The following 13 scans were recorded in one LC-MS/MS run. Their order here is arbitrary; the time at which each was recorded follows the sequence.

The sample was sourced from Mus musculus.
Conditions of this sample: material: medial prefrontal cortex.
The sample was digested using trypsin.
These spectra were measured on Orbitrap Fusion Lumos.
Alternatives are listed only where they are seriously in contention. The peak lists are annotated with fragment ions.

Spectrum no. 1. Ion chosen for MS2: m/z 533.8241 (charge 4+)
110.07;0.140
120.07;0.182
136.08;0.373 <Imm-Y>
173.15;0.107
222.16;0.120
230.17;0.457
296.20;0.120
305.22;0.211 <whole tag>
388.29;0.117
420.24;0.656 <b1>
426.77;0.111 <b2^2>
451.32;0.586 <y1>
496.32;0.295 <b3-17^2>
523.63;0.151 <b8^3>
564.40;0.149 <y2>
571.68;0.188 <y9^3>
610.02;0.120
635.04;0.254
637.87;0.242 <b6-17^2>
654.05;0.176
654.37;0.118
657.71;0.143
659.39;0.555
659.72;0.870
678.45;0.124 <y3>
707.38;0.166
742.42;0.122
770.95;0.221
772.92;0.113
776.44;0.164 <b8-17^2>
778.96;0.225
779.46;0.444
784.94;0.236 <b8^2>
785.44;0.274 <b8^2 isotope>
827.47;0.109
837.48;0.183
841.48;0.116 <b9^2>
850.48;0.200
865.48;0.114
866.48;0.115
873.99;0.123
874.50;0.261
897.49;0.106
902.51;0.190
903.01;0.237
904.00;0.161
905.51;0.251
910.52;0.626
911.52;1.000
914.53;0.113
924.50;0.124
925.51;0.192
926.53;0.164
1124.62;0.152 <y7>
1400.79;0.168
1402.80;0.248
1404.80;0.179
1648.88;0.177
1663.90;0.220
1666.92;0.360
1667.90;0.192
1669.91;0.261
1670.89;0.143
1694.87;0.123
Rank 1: [TMTpro]-DK[TMTpro]RPEGYNLK[TMTpro] (99%)
Elution time: 24.8 minutes

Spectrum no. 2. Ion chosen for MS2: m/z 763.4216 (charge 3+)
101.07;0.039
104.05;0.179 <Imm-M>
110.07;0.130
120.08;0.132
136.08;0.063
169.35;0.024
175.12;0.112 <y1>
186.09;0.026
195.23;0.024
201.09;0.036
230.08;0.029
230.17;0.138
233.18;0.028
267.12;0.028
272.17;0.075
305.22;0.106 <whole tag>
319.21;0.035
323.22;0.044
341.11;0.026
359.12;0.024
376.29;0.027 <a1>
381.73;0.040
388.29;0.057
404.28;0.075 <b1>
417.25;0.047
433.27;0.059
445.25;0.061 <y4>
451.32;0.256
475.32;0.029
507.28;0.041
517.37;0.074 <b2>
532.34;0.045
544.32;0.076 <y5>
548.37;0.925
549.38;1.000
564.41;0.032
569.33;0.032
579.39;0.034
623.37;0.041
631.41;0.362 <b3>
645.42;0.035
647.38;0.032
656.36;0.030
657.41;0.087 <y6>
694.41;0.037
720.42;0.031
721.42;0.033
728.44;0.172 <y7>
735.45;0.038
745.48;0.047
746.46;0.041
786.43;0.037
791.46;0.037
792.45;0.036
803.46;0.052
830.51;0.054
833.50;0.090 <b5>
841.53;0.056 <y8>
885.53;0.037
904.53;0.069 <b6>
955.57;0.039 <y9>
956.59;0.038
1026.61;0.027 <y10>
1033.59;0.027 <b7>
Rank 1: [TMTpro]-VLNMAAENDANIAIVGNVR (99%)
Elution time: 47.6 minutes

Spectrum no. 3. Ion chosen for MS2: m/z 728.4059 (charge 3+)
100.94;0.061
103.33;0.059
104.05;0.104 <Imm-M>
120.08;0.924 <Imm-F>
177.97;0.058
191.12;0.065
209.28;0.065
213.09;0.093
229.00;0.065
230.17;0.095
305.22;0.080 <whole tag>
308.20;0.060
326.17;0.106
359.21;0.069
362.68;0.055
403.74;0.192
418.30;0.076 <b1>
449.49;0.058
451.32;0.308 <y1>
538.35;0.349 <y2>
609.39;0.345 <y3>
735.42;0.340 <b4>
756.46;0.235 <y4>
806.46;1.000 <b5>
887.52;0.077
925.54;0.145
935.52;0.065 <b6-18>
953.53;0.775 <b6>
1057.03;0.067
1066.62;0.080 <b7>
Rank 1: [TMTpro]-LTSEAFIETMFASK[TMTpro] (99%)
Elution time: 58.4 minutes

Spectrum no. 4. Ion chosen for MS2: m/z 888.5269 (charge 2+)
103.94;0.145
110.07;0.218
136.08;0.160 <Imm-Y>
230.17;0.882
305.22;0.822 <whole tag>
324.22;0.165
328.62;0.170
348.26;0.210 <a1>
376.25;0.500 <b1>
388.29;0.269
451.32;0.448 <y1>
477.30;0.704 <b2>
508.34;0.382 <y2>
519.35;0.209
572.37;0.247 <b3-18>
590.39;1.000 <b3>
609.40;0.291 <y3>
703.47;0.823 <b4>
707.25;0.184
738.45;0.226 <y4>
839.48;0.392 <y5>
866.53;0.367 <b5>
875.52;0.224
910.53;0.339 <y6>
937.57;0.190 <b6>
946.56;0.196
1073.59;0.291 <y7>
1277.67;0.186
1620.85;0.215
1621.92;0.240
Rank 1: [TMTpro]-ATILYATETGK[TMTpro] (99%)
Elution time: 39.5 minutes

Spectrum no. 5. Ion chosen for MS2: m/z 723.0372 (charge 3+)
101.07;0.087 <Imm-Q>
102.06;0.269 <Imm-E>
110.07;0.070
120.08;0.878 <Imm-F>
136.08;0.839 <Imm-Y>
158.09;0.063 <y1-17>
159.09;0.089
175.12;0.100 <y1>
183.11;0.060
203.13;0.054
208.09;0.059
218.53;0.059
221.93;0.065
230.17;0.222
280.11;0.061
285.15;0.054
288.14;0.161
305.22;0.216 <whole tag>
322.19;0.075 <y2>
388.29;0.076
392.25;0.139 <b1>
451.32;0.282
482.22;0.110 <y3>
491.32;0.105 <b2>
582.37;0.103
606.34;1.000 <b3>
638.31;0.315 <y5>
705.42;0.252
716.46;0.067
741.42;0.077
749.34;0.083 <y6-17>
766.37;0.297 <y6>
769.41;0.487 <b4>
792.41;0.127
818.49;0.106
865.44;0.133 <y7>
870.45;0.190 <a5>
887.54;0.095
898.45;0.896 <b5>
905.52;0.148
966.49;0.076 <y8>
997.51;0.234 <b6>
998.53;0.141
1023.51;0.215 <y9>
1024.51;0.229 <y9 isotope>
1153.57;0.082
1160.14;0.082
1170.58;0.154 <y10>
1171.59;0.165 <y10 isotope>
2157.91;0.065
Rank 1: [TMTpro]-SVDYEVFGTVQGVC[Carbamidomethyl]FR (99%)
Elution time: 50.4 minutes

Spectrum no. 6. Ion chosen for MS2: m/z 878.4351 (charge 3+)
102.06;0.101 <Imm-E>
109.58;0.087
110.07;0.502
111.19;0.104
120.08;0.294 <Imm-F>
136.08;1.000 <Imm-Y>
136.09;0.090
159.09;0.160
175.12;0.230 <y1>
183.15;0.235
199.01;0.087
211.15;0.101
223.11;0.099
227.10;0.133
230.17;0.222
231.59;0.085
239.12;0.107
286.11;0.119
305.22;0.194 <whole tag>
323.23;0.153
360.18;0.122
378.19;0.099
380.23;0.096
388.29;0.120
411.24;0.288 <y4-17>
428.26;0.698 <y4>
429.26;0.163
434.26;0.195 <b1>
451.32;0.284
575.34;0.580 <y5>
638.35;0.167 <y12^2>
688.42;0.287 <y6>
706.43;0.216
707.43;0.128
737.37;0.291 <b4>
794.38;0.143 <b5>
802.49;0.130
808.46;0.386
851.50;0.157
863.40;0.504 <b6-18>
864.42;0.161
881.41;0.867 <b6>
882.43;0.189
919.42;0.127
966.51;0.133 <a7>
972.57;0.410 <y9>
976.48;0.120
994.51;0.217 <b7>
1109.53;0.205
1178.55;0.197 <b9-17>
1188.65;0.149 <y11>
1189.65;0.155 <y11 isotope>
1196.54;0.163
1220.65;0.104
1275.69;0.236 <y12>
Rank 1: [TMTpro]-ESTDGSINSYSSEGNLIFPGVR (90%)
Elution time: 48.0 minutes

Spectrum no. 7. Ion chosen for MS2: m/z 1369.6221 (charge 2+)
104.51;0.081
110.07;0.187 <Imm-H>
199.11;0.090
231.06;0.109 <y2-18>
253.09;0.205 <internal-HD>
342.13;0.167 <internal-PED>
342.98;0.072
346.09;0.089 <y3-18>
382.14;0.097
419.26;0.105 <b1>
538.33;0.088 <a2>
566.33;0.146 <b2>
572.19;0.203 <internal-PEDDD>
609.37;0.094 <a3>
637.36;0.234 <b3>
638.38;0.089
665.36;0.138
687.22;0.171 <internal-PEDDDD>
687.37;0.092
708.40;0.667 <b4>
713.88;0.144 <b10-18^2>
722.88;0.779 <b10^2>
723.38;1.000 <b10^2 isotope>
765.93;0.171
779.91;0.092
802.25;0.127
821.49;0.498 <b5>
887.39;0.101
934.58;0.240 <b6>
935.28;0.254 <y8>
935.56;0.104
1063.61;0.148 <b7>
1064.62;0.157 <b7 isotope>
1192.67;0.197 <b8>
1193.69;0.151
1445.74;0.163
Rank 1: [TMTpro]-NFAALLEEHDIFVPEDDDDDD (99%)
Elution time: 58.6 minutes

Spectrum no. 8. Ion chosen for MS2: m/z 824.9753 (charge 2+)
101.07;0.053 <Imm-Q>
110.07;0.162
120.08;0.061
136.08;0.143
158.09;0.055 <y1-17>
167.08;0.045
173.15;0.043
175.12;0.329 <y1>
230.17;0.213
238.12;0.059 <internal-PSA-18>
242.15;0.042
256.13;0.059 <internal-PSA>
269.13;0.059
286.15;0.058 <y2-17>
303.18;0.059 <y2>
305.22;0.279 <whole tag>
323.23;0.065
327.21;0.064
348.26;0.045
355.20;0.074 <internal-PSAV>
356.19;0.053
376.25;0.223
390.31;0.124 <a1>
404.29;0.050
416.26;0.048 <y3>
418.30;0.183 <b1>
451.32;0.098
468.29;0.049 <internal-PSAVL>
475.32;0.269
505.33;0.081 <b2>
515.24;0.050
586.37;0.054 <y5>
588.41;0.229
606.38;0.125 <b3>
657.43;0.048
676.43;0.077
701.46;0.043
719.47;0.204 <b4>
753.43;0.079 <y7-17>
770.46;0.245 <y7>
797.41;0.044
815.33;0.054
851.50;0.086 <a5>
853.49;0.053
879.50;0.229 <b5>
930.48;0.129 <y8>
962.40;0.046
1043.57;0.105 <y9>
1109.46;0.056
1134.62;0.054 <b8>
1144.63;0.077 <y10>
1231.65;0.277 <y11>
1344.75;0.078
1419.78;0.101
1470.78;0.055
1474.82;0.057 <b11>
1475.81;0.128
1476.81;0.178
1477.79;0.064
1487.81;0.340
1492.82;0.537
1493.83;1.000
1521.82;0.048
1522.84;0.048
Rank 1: [TMTpro]-LSTLC[Carbamidomethyl]PSAVLQR (99%)
Elution time: 42.6 minutes

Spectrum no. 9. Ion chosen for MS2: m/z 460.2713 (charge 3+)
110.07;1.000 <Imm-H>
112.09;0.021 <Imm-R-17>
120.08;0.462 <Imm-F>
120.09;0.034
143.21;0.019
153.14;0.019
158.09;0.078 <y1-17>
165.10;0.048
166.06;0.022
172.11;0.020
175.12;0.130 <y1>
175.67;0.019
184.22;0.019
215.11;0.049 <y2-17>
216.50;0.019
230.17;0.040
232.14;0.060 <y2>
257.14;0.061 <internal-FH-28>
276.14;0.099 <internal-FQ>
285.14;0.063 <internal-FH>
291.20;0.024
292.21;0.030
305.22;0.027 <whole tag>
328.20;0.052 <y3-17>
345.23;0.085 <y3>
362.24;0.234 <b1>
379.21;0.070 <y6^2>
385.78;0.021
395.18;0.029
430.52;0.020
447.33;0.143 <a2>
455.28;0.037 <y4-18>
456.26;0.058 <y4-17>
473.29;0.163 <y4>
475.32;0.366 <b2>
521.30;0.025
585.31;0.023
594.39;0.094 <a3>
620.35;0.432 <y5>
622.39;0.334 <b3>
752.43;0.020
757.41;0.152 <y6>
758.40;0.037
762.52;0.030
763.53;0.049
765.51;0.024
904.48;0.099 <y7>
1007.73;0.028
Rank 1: [TMTpro]-GIFHFQLGR (99%)
Elution time: 42.0 minutes

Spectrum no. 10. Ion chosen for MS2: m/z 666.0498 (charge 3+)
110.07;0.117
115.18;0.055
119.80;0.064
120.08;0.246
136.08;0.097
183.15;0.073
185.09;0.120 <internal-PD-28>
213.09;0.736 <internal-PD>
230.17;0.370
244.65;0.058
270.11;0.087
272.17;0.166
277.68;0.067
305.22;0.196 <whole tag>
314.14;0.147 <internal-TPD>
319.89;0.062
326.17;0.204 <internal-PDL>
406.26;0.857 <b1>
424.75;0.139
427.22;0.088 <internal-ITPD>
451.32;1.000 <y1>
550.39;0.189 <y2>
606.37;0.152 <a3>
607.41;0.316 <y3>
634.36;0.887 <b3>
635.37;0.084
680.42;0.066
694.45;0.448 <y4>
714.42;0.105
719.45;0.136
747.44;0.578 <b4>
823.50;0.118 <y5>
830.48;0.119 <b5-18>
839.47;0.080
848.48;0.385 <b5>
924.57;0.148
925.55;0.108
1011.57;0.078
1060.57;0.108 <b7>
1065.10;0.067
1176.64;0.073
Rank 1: [TMTpro]-TPMITPDLESGVK[TMTpro] (99%)
Elution time: 42.2 minutes

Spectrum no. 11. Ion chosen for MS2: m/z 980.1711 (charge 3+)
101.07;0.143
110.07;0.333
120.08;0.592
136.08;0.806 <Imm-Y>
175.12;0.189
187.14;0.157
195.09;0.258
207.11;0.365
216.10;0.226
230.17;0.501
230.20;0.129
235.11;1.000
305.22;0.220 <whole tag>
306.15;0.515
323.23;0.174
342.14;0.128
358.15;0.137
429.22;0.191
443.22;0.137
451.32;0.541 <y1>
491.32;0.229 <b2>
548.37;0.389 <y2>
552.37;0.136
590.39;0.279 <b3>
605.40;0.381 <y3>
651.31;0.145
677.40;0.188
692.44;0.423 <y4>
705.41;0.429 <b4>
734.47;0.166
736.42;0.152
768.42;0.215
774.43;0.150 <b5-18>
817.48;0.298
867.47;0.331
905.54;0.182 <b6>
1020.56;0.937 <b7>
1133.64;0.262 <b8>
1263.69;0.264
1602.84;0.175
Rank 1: [TMTpro]-SVVDSLDIESM[Oxidation]TIEDEYSGPK[TMTpro] (99%)
Elution time: 53.8 minutes

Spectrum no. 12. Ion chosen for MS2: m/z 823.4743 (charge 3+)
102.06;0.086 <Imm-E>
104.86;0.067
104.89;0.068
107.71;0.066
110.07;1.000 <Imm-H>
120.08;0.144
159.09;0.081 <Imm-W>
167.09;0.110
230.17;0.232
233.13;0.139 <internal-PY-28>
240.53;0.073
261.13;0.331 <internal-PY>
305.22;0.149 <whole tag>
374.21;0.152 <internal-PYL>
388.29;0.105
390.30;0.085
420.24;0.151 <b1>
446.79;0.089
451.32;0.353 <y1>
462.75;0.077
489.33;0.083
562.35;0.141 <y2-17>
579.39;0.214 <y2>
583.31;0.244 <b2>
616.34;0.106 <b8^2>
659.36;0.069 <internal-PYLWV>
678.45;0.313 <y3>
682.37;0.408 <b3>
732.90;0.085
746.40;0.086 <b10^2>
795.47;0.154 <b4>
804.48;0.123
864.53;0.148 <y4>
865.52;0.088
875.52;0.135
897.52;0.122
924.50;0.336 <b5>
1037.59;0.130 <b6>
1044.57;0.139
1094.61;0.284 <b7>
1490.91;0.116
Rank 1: [TMTpro]-DYVLELGHPYLWVQK[TMTpro] (90%)
Elution time: 51.6 minutes

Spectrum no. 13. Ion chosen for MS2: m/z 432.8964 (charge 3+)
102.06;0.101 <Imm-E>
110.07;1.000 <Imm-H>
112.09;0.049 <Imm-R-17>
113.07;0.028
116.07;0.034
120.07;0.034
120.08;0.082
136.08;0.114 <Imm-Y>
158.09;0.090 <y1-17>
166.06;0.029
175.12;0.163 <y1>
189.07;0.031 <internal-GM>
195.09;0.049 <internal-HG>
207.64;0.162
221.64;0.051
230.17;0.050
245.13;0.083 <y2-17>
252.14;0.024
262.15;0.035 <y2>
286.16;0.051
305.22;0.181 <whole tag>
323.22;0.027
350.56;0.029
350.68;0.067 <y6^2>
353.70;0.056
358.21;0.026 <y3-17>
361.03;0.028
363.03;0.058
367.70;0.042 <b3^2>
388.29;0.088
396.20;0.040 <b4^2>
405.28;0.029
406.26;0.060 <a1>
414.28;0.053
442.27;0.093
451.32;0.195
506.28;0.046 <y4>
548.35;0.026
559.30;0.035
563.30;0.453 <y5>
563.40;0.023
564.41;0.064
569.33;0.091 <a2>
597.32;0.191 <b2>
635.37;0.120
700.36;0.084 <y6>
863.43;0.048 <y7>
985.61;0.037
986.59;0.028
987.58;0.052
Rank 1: [TMTpro]-EYHGMISR (99%)
Elution time: 22.5 minutes